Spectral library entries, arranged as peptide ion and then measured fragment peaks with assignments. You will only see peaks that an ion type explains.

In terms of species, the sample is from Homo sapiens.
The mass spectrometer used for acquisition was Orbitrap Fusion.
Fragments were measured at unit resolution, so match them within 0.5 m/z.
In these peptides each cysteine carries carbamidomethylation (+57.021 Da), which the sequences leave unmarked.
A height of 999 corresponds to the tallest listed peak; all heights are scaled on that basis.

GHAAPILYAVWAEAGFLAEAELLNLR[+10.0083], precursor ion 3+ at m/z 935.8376
159.09 740 W immonium
185.20 323 y1+
266.12 212 b3+
298.20 142 y2+
337.09 135 b4+
412.33 496 y3+
448.05 285 b9++
497.35 224 b10++
525.36 330 y4+
526.27 123 y4+ isotope
547.42 102 b6+
638.43 362 y5+
639.40 184 y5+ isotope
660.46 234 b7+
767.55 300 y6+
768.48 154 y6+ isotope
823.56 282 b8+
824.55 133 b8+ isotope
838.50 581 y7+
839.59 321 y7+ isotope
894.54 352 b9+
965.56 108 a10+
967.56 719 y8+
968.55 407 y8+ isotope
993.62 458 b10+
1038.57 999 y9+
1039.57 722 y9+ isotope
1151.67 496 y10+
1152.65 394 y10+ isotope
1298.78 284 y11+
1299.76 266 y11+ isotope
1355.75 599 y12+
1356.77 467 y12+ isotope
1426.84 120 y13+
1555.77 161 y14+
1556.87 125 y14+ isotope
Match confidence: 99%

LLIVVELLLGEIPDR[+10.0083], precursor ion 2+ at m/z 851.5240
185.12 408 y1+
199.16 286 a2+
227.15 600 b2+
300.16 147 y2+
312.22 152 a3+
340.24 312 b3+
379.21 158 y3-H2O+
397.23 447 y3+
411.27 141 a4+
439.34 168 b4+
510.33 371 y4+
511.29 88 y4+ isotope
639.41 168 y5+ or a6+
667.40 385 b6+
668.41 137 b6+ isotope
696.35 999 y6+
697.39 218 y6+ isotope
780.51 361 b7+
781.43 205 b7+ isotope
809.49 490 y7+
810.46 140 y7+ isotope
893.54 170 b8+
922.54 358 y8+
923.51 148 y8+ isotope
1035.60 194 y9+
1036.58 103 y9+ isotope
1164.64 445 y10+
1165.62 218 y10+ isotope
1263.70 530 y11+
1264.66 298 y11+ isotope
1362.77 267 y12+
1363.78 176 y12+ isotope
1475.79 110 y13+
Match confidence: 99%

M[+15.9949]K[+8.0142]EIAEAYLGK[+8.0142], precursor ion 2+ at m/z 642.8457
120.06 350 a1+
136.10 435 Y immonium
137.05 999 y1-H2O+
155.06 270 y1+
194.11 112 y2-H2O+
212.08 467 y2+
266.13 134 b2-H2O+
284.14 278 b2+
325.22 255 y3+
413.19 245 b3+
488.34 207 y4+
498.30 104 a4+
526.29 124 b4+
559.29 192 y5+
688.39 105 y6+
759.41 228 y7+
797.36 107 b7+
872.50 252 y8+
873.46 179 y8+ isotope
1001.52 472 y9+
1002.51 248 y9+ isotope
Match confidence: 99%

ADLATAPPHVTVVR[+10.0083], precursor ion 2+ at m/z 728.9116
169.03 76 b2-H2O+
185.06 192 y1+
284.16 105 y2+
300.11 221 b3+
371.22 138 b4+
383.17 86 y3+
409.29 205 y7++
454.19 130 b5-H2O+
457.81 496 y8++
466.21 74 y4-H2O+
472.22 84 b5+
484.23 100 y4+
487.33 107 b10++
583.33 77 y5+
817.49 252 y7+
896.45 138 y8-H2O+
914.51 999 y8+
915.49 368 y8+ isotope
973.38 92 b10+
985.52 299 y9+
986.50 149 y9+ isotope
1086.55 315 y10+
1087.58 180 y10+ isotope
1157.65 118 y11+
Match confidence: 99%

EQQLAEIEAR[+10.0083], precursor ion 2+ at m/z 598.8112
167.07 78 y1-H2O+
185.10 242 y1+
230.06 76 a2+
240.14 591 b2-H2O+
256.13 397 y2+
258.08 158 b2+
314.15 73 y5++
368.13 662 b3-H2O+
385.17 215 y3+
386.16 121 b3+
481.21 109 b4-H2O+ or y4-NH3+
498.32 353 y4+
499.27 90 b4+
525.34 74 y9-H2O++
609.33 82 y5-H2O+
627.33 476 y5+
628.31 137 y5+ isotope
698.35 999 y6+
811.44 643 y7+
921.48 85 y8-H2O+
922.44 174 y8-NH3+
939.49 465 y8+
940.48 280 y8+ isotope
Match confidence: 99%

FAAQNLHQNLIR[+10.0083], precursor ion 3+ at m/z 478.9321
167.06 218 y1-H2O+
185.13 999 y1+
191.15 745 a2+
219.11 359 b2+
298.16 286 y2+
314.11 247 b6-H2O++
395.81 551 y6++
411.31 222 y3+
452.33 342 y7++
525.34 299 y4+
653.39 703 y5+
790.48 762 y6+
791.45 356 y6+ isotope
903.44 291 y7+
1017.54 383 y8+
1018.53 229 y8+ isotope
Match confidence: 99%